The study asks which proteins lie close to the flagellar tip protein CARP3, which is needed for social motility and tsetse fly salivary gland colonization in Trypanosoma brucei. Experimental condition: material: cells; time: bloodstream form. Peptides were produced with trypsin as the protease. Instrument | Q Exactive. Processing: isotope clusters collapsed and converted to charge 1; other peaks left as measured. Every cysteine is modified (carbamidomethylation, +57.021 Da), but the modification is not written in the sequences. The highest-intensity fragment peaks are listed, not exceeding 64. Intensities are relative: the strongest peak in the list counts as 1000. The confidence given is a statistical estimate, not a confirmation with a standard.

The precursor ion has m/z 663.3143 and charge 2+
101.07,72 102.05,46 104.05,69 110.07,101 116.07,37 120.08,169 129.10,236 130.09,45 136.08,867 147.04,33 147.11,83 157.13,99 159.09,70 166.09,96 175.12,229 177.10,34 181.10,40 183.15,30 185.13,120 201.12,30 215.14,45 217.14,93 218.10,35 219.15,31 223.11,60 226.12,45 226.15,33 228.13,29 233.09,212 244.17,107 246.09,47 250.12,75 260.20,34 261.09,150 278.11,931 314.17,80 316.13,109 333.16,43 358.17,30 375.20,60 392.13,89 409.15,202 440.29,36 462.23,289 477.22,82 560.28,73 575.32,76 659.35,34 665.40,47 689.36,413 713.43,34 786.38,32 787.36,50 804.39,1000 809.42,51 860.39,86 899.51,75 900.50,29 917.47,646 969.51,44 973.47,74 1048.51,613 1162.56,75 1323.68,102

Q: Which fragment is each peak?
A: y7 = 804.39, b2 = 278.11, Y immonium = 136.08, y8 = 917.47, y9 = 1048.51, y6 = 689.36, y4 = 462.23, y1 = 175.12, b3 = 409.15, b2-17 = 261.09, b3-17 = 392.13, y5 = 575.32, a2 = 250.12, y10 = 1162.56, M immonium = 104.05, y3 = 375.20, y7-17 = 787.36, internal-NM = 246.09, E immonium = 102.05, internal-NM-28 = 218.10, y7-18 = 786.38, y3-17 = 358.17, internal-IS = 201.12, internal-NI = 228.13

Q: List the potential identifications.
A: YNMIDNISAER (0.99)

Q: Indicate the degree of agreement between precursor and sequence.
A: A theoretical m/z of 663.3114 puts the error at +4.4 ppm.

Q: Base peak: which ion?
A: m/z 804.39: y7, the last 7 residues (DNISAER), charge 1+.

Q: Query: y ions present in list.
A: y1, y3, y4, y5, y6, y7, y8, y9 and y10.

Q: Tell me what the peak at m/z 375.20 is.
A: m/z 375.20 corresponds to y3, i.e. the last 3 residues (AER), charge 1+.